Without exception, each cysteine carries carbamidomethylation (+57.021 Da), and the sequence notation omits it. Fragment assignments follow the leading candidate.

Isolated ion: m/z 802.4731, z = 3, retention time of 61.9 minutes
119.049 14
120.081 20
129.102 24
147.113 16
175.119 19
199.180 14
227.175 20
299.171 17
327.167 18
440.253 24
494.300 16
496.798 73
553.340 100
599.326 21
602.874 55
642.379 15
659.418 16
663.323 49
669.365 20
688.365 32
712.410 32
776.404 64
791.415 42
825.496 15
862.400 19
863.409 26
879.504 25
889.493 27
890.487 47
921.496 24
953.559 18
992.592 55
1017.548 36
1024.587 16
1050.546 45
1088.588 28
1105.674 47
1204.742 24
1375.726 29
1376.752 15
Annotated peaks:
175.119: y1
199.180: int. LL-28
227.175: int. LL
440.253: b8^2
496.798: b9^2
553.340: b10^2
599.326: y5-64
602.874: b11^2
659.418: b12^2
663.323: y5
669.365: b6
712.410: y6-64
776.404: y6
825.496: y7-64
879.504: b8
889.493: y7
953.559: y8-64
992.592: b9
1017.548: y8
1024.587: y9-64
1088.588: y9
1105.674: b10
1204.742: b11
Possible identities:
- EAQRLAPLLLVLAQLINM[+15.9949]NLR, 0.99
Modified residues: oxidation on M18 | Calculated monoisotopic mass: 2404.3988 Da | Precursor mass error: -0.6 ppm | Intensity explained: 66% | Organism: Homo sapiens | Observed mass: 2404.397 Da | Order not fixed by the main ion series: E1-A6, P7-L8, N17-L20

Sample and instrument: Organism of origin: Homo sapiens. Enzyme: trypsin. The data were collected using HCD fragmentation.